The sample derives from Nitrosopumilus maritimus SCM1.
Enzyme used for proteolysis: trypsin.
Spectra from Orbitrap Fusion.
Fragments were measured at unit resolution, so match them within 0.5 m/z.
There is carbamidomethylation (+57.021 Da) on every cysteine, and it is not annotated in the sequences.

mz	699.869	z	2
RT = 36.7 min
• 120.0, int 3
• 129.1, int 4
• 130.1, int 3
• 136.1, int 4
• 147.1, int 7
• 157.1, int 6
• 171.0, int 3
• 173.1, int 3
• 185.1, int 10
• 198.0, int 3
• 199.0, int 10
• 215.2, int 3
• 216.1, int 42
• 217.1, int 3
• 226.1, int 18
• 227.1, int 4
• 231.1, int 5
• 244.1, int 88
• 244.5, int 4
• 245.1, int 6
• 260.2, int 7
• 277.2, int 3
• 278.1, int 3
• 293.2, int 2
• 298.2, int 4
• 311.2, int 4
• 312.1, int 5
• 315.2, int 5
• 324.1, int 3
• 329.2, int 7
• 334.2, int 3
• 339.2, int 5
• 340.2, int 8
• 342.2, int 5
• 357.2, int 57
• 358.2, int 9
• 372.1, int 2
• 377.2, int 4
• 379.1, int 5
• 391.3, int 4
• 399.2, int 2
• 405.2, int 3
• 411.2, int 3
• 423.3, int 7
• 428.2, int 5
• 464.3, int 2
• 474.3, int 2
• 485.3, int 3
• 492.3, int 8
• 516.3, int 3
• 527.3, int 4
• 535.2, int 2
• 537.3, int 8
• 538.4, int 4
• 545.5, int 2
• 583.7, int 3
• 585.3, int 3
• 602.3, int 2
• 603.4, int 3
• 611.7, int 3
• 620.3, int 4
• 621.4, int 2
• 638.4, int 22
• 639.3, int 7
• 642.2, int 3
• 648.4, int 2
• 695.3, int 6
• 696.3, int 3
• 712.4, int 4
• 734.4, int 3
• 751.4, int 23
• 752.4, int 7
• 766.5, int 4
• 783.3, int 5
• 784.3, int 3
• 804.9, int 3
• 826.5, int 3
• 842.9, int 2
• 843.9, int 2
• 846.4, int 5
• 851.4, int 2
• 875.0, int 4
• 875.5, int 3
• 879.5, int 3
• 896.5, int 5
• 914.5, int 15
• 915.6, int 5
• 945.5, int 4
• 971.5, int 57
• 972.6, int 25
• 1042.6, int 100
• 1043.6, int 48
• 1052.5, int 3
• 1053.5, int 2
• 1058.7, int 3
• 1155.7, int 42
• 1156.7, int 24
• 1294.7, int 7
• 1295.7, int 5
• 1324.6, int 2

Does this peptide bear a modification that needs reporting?
No, none to report.

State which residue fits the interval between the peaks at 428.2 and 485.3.
They sit 57.1 apart, and that matches glycine (G) (residue mass 57.0).

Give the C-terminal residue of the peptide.
K = lysine.

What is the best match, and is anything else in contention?
1) NEIAGYITNYIK	secure

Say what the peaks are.
ion	m/z
y9	1042.6
b2	244.1
y8	971.5
b3	357.2
y9 M+1	1043.6
y10	1155.7
a2	216.1
y8 M+1	972.6
y10 M+1	1156.7
y6	751.4
y5	638.4
b2-H2O	226.1
y7	914.5
b3 M+1	358.2
b3-NH3	340.2
y4	537.3
y1	147.1
y2	260.2
a3	329.2
y3	423.3
y5 M+1	639.3
y6 M+1	752.4
y7 M+1	915.6
y7-H2O	896.5
b4	428.2
b3-H2O	339.2
Imm-Y	136.1
b4-NH3	411.2
y6-NH3	734.4
b5	485.3
b6	648.4